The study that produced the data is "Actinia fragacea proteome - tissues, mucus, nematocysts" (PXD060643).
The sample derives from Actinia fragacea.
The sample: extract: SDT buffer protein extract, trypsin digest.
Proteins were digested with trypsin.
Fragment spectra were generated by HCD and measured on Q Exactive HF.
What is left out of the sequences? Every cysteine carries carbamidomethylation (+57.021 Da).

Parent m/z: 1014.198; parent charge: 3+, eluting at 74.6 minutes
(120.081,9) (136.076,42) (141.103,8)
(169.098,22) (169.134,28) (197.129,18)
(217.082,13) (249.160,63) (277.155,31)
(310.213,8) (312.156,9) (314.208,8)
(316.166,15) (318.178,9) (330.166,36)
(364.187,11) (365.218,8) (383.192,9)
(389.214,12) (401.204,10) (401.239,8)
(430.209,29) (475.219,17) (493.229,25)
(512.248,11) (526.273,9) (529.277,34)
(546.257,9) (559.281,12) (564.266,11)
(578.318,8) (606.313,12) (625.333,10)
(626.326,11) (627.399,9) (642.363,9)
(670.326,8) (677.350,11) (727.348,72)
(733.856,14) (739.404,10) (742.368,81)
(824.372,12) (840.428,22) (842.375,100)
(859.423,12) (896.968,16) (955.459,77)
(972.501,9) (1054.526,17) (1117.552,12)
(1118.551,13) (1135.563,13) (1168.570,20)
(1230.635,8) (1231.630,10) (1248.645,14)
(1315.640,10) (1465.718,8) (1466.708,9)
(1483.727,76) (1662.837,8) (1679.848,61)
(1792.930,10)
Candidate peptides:
* YISELAGNSTVILPVPAFNVIN[Deamidated]GGSHAGNK (0.99)
PTMs: deamidation on N22
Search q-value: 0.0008
Protein match: Enolase (LOC116297526, A0A6P8I1G4)
Location: 179-208
Precursor neutral mass: 3039.572 Da
Assigned peaks: 120.081 immonium F | 136.076 immonium Y | 141.103 int. PA-CO | 169.098 int. PA | 169.134 int. PV-CO | 197.129 int. PV | 217.082 int. SE | 249.160 a_2 | 277.155 b_2 | 310.213 int. LPV | 312.156 int. ISE-H2O | 314.208 int. TVI | 316.166 int. PAF | 318.178 y_3 | 330.166 int. ISE | 364.187 b_3 | 365.218 int. PVPA | 389.214 y_4 | 401.204 int. SELA | 401.239 int. STVI | 430.209 int. PAFN | 475.219 b_4-H2O | 493.229 b_4 | 526.273 y_5 | 529.277 int. PAFNV | 578.318 a_5 | 606.313 b_5 | 626.326 int. PVPAFN | 642.363 int. PAFNVI | 670.326 y_7 | 677.350 b_6 | 727.348 y_8 | 733.856 y_15-NH3++ | 742.368 y_15++ | 824.372 y_9-H2O | 840.428 y_17++ | 842.375 y_9 | 896.968 y_18++ | 955.459 y_10 | 1054.526 y_11 | 1117.552 b_11-H2O | 1118.551 b_11-H2O 13C | 1135.563 b_11 | 1168.570 y_12 | 1230.635 b_12-H2O | 1231.630 b_12-NH3 | 1248.645 b_12 | 1315.640 y_13 | 1465.718 y_15-H2O | 1466.708 y_15-NH3 | 1483.727 y_15 | 1662.837 y_17-NH3 | 1679.848 y_17 | 1792.930 y_18